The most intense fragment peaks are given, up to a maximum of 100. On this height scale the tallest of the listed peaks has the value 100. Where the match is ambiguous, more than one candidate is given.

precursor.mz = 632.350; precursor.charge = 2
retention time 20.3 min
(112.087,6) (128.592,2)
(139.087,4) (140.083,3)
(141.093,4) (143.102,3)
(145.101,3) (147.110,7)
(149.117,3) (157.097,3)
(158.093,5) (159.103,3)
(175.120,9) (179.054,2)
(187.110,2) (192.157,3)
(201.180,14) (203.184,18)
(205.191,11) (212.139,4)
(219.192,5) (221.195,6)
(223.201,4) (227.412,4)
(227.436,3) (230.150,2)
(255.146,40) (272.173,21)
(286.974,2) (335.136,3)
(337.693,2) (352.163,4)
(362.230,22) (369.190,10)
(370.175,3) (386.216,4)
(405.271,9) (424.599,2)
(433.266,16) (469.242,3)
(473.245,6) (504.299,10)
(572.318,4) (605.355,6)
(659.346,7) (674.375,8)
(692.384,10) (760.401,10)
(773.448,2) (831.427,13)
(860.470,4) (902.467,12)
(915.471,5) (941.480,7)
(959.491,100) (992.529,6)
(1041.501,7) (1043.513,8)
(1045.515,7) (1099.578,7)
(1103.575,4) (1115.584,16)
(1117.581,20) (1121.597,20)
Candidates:
* [iTRAQ8plex]-GAATSVSNPR (confidence 99%)
Molecular formula: C45[13C]7H90N17[15N]O18 | Calculated mass: 1262.6886 Da | Bonds covered: 9 of 9
Identified fragments:
175.12	y1 +R
272.17	y2 +P
386.22	y3 +N
473.25	y4 +S
572.32	y5 +V
659.35	y6 +S
760.40	y7 +T
831.43	y8 +A
902.47	y9 +A
362.23	b1 +[iTRAQ8plex]-G
433.27	b2 +A
504.30	b3 +A
605.36	b4 +T
692.38	b5 +S
992.53	b8 +VSN
158.09	y1-NH3
255.15	y2-NH3
369.19	y3-NH3
674.38	b5-H2O
773.45	b6-H2O
860.47	b7-H2O
405.27	a2
112.09	R-NH3 immonium

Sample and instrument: This sample is of Capra hircus origin. The study compares ovarian protein abundance between prepubertal and pubertal goats of an indigenous breed to find proteins linked to puberty onset. Left ovaries from three prepubertal and three pubertal goats were labelled with iTRAQ, pooled and analysed together by LC-MS/MS. Experimental condition: strain: Anhui white goat; material: ovary; itraq mix: prepubertal and pubertal ovaries. Proteolytic enzyme: trypsin. Instrument of acquisition: Q Exactive HF.